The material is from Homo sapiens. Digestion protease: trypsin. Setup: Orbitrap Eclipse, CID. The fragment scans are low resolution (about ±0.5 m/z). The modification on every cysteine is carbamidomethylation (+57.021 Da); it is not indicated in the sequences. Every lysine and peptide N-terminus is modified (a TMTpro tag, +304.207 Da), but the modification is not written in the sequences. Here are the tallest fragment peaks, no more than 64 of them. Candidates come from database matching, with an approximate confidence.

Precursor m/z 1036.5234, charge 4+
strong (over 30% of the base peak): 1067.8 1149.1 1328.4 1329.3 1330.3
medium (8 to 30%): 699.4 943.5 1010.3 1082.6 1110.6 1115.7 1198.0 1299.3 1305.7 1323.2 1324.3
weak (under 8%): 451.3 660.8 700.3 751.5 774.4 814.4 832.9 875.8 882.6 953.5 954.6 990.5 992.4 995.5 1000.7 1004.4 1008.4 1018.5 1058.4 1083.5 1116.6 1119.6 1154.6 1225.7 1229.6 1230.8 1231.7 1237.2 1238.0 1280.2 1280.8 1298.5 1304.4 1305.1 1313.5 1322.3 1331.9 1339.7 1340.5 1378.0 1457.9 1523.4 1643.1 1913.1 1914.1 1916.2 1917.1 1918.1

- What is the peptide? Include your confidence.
  ETFSLAEFCEEEEEEKKGDEDFTK
Assignment confidence: 0.99

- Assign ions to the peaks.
  451.3 y1, 699.4 y3, 700.3 y3 iso1, 774.4 y8++, 814.4 y4, 882.6 b5, 943.5 y5, 953.5 b6, 954.6 b6 iso1, 990.5 y9++, 1010.3 b17+++, 1067.8 b19+++, 1082.6 b7 or b15++, 1110.6 b20+++ or y11-H2O++, 1115.7 y7, 1116.6 y7 iso1, 1149.1 b21+++, 1229.6 b8, 1230.8 b8 iso1, 1313.5 y14++, 1378.0 y15++, 1457.9 y16++